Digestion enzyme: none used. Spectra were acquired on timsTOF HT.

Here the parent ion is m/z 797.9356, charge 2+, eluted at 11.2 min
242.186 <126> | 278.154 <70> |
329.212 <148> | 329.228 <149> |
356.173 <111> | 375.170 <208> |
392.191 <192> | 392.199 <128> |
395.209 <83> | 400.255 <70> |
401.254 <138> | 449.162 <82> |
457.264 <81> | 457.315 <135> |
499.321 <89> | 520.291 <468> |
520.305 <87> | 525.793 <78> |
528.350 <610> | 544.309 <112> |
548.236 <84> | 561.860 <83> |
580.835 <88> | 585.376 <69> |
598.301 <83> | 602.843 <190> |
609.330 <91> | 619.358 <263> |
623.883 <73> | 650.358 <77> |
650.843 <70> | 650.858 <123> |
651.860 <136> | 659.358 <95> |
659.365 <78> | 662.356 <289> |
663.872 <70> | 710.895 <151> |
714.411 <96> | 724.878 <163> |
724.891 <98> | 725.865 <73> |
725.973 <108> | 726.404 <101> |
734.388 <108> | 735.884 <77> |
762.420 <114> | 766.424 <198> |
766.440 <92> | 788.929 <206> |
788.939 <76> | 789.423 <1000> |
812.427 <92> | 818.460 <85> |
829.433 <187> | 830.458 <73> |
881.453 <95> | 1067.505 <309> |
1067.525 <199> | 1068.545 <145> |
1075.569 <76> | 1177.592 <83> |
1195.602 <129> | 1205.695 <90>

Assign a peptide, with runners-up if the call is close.
ASIKKGEDFVKNMK (0.99)

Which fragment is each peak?
242.186 -> internal-IK, 278.154 -> y2+, 375.170 -> y3-NH3+, 392.199 -> y3+, 400.255 -> b4+, 457.315 -> internal-SIKK, 520.291 -> y4+, 528.350 -> b5+, 585.376 -> b6+, 598.301 -> y10++, 619.358 -> y5+, 650.358 -> b12-H2O++, 650.843 -> b12-NH3++, 650.858 -> b12-H2O++ M+1, 659.365 -> b12++, 662.356 -> y11++, 714.411 -> b7+, 724.878 -> b13++, 762.420 -> y13++, 766.424 -> y6+, 788.929 -> precursor-H2O++, 789.423 -> precursor-NH3++, 812.427 -> b8-NH3+, 829.433 -> b8+, 881.453 -> y7+, 1067.525 -> y9+, 1075.569 -> b10+, 1177.592 -> y10-H2O+, 1195.602 -> y10+

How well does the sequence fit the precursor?
The calculated m/z is 797.9347, so the error is +1.1 ppm.

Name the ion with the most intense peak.
What appears at m/z 789.423 is precursor-NH3++, namely the whole peptide after loss of ammonia.